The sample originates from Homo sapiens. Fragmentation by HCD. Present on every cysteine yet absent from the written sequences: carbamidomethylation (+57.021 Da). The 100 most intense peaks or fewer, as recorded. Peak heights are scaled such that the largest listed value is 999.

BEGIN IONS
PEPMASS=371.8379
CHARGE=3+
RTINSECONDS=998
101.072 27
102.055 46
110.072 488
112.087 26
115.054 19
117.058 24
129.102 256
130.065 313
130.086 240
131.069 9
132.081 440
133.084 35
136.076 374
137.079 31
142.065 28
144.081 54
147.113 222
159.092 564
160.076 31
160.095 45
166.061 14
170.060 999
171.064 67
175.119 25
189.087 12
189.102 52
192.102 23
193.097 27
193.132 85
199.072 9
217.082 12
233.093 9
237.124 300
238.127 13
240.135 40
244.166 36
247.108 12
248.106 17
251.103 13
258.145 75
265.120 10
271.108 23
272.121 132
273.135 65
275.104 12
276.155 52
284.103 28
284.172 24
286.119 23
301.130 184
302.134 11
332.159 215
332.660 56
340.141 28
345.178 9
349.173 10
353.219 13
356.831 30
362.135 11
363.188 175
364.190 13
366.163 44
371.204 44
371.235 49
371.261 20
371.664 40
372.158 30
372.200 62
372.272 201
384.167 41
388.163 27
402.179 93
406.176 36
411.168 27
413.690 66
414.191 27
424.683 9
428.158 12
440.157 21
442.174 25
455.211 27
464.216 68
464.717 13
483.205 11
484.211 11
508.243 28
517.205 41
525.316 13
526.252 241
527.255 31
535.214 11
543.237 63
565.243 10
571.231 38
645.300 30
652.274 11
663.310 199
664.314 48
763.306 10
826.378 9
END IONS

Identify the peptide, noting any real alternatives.
WTYHYSEK
Certainty: 99%

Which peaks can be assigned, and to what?
147.113 (y1 +K) | 276.155 (y2 +E) | 363.188 (y3 +S) | 526.252 (y4 +Y) | 663.310 (y5 +H) | 332.159 (y5++) | 826.378 (y6 +Y) | 413.690 (y6++) | 464.216 (y7++ +T) | 129.102 (y1-H2O) | 130.086 (y1-NH3) | 258.145 (y2-H2O) | 345.178 (y3-H2O) | 508.243 (y4-H2O) | 645.300 (y5-H2O) | 455.211 (y7-H2O++) | 366.163 (precursor-NH3+++) | 189.087 (int SE-CO) | 199.072 (int SE-H2O) | 217.082 (int SE) | 233.093 (int YS-H2O) | 237.124 (int TY-CO) | 247.108 (int TY-H2O) | 251.103 (int YS) | 265.120 (int TY) | 273.135 (int YH-CO) | 301.130 (int YH) | 384.167 (int TYH-H2O) | 388.163 (int HYS) | 402.179 (int TYH) | 517.205 (int HYSE) | 565.243 (int TYHY) | 102.055 (imm(E)) | 110.072 (imm(H)) | 136.076 (imm(Y)) | 159.092 (imm(W)) | 137.079 (imm(Y) iso1) | 160.095 (imm(W) iso1) | 238.127 (int TY-CO iso1) | 302.134 (int YH iso1) | 332.660 (y5++ iso1) | 364.190 (y3 iso1) | 414.191 (y6++ iso1) | 464.717 (y7++ iso1) | 527.255 (y4 iso1) | 664.314 (y5 iso1)